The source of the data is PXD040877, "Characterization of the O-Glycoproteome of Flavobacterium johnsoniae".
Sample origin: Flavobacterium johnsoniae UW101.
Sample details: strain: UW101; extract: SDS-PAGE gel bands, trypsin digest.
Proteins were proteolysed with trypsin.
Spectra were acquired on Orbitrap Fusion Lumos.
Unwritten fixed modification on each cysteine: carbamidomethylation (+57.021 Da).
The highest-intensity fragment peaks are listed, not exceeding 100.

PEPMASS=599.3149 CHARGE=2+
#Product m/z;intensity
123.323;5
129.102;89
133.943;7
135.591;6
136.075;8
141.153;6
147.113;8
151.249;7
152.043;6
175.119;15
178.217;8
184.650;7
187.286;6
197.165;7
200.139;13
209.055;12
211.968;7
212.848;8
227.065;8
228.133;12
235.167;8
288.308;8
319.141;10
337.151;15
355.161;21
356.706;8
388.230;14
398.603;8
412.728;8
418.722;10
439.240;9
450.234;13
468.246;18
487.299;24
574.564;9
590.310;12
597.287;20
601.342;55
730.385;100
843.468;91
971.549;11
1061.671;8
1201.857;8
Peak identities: 175.12 (y1 +R) | 388.23 (y3 +NV) | 487.30 (y4 +V) | 601.34 (y5 +N) | 730.39 (y6 +E) | 843.47 (y7 +L) | 227.07 (b2 +EN[-17.0265]) | 355.16 (b3 +K) | 468.25 (b4 +L) | 597.29 (b5 +E) | 209.06 (b2-H2O) | 337.15 (b3-H2O) | 450.23 (b4-H2O) | 590.31 (prec-H2O++)
Possible peptides:
1. EN[-17.0265]KLENVNVR (confidence 75%)
Observed mass: 1196.615 Da